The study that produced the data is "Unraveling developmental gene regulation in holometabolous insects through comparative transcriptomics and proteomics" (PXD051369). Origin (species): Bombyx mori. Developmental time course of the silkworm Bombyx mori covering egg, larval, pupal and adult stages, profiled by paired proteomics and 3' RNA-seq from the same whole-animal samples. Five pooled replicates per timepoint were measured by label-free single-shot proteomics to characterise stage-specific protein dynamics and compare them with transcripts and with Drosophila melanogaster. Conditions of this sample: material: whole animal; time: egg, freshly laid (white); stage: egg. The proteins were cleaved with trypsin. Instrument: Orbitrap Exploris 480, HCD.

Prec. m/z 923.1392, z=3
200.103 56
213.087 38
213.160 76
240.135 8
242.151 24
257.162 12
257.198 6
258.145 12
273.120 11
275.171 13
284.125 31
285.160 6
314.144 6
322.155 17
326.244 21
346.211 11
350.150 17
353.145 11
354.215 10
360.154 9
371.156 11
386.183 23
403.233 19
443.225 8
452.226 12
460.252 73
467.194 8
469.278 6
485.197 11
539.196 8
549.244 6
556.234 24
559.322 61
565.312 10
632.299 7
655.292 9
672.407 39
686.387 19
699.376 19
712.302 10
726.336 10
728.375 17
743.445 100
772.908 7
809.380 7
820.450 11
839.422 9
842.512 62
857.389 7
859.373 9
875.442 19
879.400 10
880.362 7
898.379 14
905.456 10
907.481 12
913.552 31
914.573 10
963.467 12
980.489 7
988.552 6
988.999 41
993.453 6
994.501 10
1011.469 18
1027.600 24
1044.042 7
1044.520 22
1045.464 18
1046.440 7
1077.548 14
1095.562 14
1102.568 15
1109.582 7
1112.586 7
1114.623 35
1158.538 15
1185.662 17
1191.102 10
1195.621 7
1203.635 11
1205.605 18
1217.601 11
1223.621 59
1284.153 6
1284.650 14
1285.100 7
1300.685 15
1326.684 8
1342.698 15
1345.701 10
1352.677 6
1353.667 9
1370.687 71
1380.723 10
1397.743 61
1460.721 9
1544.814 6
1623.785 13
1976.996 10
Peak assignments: 743.445 -> y8, 213.160 -> b2, 460.252 -> y5, 1370.687 -> b12, 842.512 -> y9, 559.322 -> y6, 1397.743 -> y15, 1223.621 -> b11, 200.103 -> int(AQ), 672.407 -> y7, 213.087 -> int(PD), 1114.623 -> y12, 284.125 -> int(PDA), 913.552 -> y10, 1027.600 -> y11, 242.151 -> int(AVA), 556.234 -> int(PDASNA), 326.244 -> b3, 699.376 -> y15^2+, 403.233 -> y4, 1205.605 -> b11-H2O, 1185.662 -> y13, 1342.698 -> a12, 1300.685 -> y14, 1095.562 -> b10, 1077.548 -> b10-H2O, 275.171 -> y2, 257.162 -> y2-H2O, 907.481 -> b8, 258.145 -> y2-NH3, 963.467 -> b18^2+, 485.197 -> int(PDASN), 346.211 -> y3, 273.120 -> int(ASN), 371.156 -> int(PDAS), 820.450 -> b7, 1380.723 -> y15-NH3, 1353.667 -> b12-NH3, 360.154 -> int(FPD), 443.225 -> y5-NH3, 772.908 -> y16^2+, 1195.621 -> a11, 1352.677 -> b12-H2O, 1544.814 -> y16, 314.144 -> int(GGAQ)
Putative peptide: VIIWGNHSSTQFPDASNAVAIVGGAQK [90%]
Molecular formula: C123H191N35O38 | Matched intensity: 66% | Bond coverage: 20 of 26 | Neutral mass: 2766.396 Da